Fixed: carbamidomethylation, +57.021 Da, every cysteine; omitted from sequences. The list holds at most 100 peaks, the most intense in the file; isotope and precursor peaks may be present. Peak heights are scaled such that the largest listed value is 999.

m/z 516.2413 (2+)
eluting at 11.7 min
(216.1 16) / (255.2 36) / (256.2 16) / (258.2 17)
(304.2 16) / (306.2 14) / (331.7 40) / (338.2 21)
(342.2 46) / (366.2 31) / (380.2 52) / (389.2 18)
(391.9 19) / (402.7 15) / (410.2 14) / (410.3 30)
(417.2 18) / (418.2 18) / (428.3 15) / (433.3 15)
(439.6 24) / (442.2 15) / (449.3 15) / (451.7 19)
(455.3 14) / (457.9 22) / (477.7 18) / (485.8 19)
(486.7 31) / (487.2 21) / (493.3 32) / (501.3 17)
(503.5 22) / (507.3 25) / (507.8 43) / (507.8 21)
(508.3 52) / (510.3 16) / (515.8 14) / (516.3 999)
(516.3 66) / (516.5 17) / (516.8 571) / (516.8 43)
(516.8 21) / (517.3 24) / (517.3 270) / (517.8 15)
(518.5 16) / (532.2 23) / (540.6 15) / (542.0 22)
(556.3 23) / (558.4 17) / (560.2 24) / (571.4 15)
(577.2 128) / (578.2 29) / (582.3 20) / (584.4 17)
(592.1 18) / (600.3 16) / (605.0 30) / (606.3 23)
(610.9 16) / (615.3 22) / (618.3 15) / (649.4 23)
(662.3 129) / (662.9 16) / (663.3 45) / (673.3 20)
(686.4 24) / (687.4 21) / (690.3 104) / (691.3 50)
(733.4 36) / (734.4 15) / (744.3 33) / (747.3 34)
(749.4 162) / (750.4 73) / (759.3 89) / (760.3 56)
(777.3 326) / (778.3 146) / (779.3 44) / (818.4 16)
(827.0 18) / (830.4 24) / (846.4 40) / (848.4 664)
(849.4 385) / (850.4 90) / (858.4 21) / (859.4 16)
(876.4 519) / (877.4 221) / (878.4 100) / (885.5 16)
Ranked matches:
  MRECISVH (prob. 99%)
Error: -0.7 ppm
Bond coverage: 6 of 7
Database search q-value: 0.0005
Matched peaks: 255.2 y2; 342.2 y3; 417.2 b3; 455.3 y4; 560.2 b4-NH3; 577.2 b4; 578.2 b4 isotope; 615.3 y5; 662.3 a5; 673.3 b5-NH3; 690.3 b5; 691.3 b5 isotope; 744.3 y6; 749.4 a6; 759.3 b6-H2O; 777.3 b6; 778.3 b6 isotope; 858.4 b7-H2O; 876.4 b7; 877.4 b7 isotope

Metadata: Sample source (organism): Homo sapiens. Retina homogenised, reduced/alkylated, in-solution digestion with trypsin, chymotrypsin or LysC+AspN; Evosep One C18 (30 samples/day), timsTOF Pro 2, positive mode dda-PASEF. Cleavage enzyme: chymotrypsin. Tandem mass spectra were obtained on timsTOF Pro 2. Expect fragment mass errors of up to 0.5 m/z.